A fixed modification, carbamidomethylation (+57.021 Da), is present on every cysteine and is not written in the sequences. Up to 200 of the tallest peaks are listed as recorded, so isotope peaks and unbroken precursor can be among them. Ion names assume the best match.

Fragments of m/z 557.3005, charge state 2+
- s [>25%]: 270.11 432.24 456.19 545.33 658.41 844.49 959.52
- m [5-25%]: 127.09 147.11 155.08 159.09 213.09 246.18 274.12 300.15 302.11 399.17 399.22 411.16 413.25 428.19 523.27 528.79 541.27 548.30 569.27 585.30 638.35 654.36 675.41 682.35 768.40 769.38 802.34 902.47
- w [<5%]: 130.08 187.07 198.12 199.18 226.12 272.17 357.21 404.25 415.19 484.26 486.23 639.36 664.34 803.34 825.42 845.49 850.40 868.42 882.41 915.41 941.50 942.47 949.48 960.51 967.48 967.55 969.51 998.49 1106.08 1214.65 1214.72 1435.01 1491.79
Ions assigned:
147.11 y1
246.18 y2
432.24 y4
545.33 y5
658.41 y6
844.49 y7
959.52 y8
528.79 y9²⁺
155.08 b2
270.11 b3
456.19 b4
569.27 b5
682.35 b6
868.42 b8
967.48 b9
130.08 y1-NH3
357.21 y3-H2O
941.50 y8-H2O
942.47 y8-NH3
664.34 b6-H2O
850.40 b8-H2O
949.48 b9-H2O
127.09 a2
428.19 a4
654.36 a6
548.30 p-H2O²⁺
187.07 int(GE)
213.09 int(PD)
274.12 int(DW-CO)
300.15 int(LGE)
302.11 int(DW)
399.17 int(PDW)
399.22 int(LGEV)
Plausible peptides:
1. GPDWILGEVK (prob. 99%)
Modifications: none | Precursor mass error: -0.1 ppm | Intensity explained: 81% | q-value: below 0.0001 | Observed mass: 1112.586 Da | Order not shown by the fragments: G7-E8

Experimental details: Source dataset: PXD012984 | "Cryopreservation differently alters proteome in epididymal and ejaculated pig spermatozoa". organism=Sus scrofa domesticus. Protein digestion was performed with trypsin. These spectra were measured on TripleTOF 5600.